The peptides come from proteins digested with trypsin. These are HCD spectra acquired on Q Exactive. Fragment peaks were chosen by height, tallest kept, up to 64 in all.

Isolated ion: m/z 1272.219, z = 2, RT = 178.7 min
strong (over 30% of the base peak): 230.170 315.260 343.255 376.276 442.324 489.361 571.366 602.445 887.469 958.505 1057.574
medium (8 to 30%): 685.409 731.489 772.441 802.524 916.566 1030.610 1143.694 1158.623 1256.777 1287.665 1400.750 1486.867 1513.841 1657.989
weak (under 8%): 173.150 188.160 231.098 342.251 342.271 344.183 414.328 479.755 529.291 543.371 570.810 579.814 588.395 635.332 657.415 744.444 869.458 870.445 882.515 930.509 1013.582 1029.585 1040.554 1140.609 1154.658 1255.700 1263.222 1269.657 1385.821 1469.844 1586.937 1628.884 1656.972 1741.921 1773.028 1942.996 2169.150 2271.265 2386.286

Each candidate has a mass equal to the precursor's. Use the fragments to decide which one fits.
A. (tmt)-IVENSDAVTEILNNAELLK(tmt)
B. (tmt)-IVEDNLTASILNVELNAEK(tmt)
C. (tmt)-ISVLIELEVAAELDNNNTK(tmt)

A, that is, (tmt)-IVENSDAVTEILNNAELLK(tmt). Totals of matched b and y ions: 25 for A, 4 for B and 3 for C.

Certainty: secure, 99%
Assigned peaks:
m/z 230.170: intact tag
m/z 231.098: internal TE
m/z 315.260: a_1
m/z 343.255: b_1
m/z 344.183: internal TEI
m/z 376.276: y_1
m/z 414.328: a_2
m/z 442.324: b_2
m/z 489.361: y_2
m/z 543.371: a_3
m/z 571.366: b_3
m/z 602.445: y_3
m/z 657.415: a_4
m/z 685.409: b_4
m/z 731.489: y_4
m/z 744.444: a_5
m/z 772.441: b_5
m/z 802.524: y_5
m/z 869.458: b_6-H2O
m/z 870.445: b_6-NH3
m/z 887.469: b_6
m/z 916.566: y_6
m/z 930.509: a_7
m/z 958.505: b_7
m/z 1013.582: y_7-NH3
m/z 1029.585: a_8
m/z 1030.610: y_7
m/z 1040.554: b_8-NH3
m/z 1057.574: b_8
m/z 1140.609: b_9-H2O
m/z 1143.694: y_8
m/z 1158.623: b_9
m/z 1256.777: y_9
m/z 1263.222: prec-H2O++
m/z 1269.657: b_10-H2O
m/z 1287.665: b_10
m/z 1385.821: y_10
m/z 1400.750: b_11
m/z 1469.844: y_11-NH3
m/z 1486.867: y_11
m/z 1513.841: b_12
m/z 1656.972: y_13
m/z 1657.989: y_13 isotope
m/z 1741.921: b_14